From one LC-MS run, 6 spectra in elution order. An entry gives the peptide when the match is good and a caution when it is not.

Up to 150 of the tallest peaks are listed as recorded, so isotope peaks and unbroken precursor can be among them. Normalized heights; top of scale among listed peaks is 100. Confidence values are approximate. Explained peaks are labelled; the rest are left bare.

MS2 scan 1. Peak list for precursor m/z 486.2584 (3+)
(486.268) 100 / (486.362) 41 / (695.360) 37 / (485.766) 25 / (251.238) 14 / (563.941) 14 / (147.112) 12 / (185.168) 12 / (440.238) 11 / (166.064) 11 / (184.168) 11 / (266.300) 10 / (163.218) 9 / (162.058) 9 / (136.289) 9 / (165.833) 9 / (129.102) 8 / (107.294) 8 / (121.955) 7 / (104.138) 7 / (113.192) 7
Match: unassigned

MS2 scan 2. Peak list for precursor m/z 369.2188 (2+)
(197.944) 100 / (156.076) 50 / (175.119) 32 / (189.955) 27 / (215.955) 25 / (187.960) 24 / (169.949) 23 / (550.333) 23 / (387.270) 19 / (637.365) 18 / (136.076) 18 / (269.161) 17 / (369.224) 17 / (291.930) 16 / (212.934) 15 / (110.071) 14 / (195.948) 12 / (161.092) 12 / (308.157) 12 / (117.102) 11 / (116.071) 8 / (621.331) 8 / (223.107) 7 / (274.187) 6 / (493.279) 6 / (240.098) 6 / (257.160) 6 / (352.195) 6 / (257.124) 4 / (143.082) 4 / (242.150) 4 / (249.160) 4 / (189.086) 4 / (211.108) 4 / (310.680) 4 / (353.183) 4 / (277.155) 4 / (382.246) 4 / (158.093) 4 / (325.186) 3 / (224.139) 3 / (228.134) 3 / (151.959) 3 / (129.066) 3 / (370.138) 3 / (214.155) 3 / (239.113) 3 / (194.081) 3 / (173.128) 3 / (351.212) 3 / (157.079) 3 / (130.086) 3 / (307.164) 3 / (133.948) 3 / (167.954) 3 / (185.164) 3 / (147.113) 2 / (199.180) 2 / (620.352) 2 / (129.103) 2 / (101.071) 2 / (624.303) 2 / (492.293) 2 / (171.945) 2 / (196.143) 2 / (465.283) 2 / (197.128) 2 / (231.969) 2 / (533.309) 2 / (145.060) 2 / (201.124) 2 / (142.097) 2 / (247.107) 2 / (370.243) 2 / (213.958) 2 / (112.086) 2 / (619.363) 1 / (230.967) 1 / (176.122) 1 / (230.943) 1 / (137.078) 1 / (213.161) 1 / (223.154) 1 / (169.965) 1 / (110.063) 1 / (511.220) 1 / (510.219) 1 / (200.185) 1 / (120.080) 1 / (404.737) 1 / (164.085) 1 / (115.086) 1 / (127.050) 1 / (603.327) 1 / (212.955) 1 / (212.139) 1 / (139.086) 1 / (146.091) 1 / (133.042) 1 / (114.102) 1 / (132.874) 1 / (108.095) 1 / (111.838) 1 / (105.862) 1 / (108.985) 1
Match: no confident match

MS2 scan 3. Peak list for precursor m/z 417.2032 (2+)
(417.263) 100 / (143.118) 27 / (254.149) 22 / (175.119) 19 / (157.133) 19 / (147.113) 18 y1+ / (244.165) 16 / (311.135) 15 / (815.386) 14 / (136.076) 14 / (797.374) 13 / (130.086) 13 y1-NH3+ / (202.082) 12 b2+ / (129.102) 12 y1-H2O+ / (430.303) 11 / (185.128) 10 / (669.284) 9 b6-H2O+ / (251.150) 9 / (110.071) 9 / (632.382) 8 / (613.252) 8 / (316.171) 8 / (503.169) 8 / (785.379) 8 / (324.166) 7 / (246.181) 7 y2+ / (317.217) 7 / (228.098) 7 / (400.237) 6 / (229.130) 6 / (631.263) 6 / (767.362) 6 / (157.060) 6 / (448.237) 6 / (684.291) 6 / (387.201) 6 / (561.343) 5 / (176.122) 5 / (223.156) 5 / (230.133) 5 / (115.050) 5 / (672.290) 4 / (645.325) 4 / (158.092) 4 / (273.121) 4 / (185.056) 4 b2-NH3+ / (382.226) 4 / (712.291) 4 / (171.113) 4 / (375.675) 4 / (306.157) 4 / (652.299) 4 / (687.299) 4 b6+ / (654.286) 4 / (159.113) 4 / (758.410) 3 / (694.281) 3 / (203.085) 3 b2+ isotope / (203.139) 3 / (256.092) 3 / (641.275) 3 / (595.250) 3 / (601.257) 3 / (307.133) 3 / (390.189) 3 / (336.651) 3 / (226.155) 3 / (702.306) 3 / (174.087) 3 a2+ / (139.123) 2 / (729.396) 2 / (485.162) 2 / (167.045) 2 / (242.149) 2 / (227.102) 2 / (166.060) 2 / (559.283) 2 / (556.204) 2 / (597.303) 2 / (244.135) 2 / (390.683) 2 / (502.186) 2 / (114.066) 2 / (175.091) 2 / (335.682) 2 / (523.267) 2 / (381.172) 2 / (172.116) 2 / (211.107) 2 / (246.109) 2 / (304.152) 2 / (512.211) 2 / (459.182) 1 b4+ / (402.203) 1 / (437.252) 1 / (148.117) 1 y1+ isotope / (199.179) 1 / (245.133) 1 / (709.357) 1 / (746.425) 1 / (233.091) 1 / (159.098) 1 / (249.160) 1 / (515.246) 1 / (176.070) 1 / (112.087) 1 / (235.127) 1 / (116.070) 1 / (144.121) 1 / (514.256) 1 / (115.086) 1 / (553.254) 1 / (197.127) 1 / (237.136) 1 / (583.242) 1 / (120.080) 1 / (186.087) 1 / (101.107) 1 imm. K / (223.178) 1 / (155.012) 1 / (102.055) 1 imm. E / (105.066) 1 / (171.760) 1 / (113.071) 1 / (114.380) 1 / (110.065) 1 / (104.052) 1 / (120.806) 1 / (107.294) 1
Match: NSEQEVK, weak, 40%

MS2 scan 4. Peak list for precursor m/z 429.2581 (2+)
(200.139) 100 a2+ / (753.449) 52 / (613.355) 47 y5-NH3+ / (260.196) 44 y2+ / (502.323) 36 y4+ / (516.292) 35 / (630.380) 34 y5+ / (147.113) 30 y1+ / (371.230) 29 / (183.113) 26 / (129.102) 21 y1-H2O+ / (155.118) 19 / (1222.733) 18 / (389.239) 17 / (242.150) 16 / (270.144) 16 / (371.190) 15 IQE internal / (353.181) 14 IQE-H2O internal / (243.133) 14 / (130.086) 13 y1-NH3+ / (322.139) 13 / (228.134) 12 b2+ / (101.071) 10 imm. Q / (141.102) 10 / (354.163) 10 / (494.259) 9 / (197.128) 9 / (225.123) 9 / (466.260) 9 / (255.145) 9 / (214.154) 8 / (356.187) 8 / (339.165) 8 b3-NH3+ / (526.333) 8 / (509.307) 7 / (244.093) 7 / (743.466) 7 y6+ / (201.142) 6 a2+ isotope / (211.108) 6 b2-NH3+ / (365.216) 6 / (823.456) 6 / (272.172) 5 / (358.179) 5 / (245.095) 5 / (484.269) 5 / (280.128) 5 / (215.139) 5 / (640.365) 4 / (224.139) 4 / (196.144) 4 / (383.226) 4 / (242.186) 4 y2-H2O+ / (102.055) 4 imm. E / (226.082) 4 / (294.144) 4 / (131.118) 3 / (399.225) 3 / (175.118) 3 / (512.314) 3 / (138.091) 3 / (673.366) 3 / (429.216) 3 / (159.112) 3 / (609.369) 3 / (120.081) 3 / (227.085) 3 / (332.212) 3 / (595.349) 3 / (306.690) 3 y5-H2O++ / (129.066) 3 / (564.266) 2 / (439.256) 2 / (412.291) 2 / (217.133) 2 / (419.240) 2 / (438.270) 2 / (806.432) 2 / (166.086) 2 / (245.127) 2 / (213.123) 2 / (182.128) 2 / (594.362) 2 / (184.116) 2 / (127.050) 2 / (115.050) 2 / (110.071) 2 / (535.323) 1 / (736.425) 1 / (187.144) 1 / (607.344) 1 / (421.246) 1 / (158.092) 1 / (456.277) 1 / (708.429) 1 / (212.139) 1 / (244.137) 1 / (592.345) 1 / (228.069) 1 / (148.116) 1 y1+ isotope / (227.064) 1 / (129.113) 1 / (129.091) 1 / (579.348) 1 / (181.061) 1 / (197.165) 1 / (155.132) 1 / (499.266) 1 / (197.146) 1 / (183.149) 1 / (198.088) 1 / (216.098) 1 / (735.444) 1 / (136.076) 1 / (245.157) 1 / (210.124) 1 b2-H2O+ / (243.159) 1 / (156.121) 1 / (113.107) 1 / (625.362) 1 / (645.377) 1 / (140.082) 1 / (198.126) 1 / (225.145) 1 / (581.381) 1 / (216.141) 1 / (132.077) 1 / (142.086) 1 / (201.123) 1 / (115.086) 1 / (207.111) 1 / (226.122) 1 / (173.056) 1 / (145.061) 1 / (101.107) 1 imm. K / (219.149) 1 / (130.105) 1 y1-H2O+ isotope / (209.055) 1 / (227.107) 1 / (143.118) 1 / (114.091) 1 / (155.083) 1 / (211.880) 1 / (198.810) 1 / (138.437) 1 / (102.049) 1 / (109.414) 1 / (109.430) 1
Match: NIQELLK, weak, 60%; NIQLELK, very weak, 15%
The order of two neighbouring residues is in doubt.

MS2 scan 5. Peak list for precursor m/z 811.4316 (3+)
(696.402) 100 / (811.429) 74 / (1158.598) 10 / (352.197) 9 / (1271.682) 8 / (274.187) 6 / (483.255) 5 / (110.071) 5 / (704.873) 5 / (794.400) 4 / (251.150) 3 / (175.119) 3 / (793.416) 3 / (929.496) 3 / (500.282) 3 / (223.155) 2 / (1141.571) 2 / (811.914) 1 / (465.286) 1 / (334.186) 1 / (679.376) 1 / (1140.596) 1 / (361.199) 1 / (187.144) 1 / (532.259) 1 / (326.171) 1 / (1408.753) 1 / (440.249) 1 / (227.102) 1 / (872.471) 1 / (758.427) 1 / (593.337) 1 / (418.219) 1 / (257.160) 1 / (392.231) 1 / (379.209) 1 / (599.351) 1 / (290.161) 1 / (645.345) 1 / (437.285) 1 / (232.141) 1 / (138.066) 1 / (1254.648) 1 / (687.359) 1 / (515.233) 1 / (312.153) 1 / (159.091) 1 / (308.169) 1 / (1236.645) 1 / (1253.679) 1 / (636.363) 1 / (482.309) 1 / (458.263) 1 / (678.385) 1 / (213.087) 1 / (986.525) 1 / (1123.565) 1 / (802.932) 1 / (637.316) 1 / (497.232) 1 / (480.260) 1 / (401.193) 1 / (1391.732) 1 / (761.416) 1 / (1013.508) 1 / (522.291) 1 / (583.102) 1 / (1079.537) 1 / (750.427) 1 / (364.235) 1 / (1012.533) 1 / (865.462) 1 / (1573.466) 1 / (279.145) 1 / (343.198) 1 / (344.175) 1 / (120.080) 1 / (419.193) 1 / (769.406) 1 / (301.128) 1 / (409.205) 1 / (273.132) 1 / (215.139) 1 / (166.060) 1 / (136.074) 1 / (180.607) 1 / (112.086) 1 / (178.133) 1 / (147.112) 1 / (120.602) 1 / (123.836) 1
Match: none found

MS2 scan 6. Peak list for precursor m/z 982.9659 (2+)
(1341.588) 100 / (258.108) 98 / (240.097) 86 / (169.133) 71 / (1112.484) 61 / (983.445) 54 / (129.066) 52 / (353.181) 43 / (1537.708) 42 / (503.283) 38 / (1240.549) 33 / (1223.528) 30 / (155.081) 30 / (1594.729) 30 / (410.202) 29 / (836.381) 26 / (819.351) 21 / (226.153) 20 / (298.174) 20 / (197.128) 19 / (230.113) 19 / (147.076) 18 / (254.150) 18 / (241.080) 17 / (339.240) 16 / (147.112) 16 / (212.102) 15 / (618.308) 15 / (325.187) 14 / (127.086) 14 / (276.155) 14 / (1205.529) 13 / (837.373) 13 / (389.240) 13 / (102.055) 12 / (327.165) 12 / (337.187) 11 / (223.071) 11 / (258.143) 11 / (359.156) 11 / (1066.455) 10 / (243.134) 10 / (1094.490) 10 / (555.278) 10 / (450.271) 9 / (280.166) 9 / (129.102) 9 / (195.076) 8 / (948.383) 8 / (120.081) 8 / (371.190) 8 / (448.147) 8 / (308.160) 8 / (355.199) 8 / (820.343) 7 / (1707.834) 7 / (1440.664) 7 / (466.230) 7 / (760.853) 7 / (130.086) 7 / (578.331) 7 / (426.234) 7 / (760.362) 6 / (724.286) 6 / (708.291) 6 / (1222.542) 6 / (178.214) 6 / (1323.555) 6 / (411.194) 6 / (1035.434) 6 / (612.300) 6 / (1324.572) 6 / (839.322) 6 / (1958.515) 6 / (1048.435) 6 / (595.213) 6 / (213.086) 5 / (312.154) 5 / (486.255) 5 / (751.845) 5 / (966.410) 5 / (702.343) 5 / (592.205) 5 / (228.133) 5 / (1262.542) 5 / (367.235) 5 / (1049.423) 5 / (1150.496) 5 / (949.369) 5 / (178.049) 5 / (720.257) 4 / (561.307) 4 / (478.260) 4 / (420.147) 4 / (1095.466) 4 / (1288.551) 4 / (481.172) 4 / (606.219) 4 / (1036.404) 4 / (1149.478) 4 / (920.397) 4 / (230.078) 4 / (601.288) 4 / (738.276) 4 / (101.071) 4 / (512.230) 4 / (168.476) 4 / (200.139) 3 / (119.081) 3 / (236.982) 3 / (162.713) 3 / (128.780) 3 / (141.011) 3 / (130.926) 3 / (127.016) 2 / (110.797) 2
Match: unknown

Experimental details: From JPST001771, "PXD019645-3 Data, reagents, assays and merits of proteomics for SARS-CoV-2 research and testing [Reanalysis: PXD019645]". Experimental condition: material: cells. The proteins had been digested by trypsin. These spectra were measured on Orbitrap Fusion Lumos.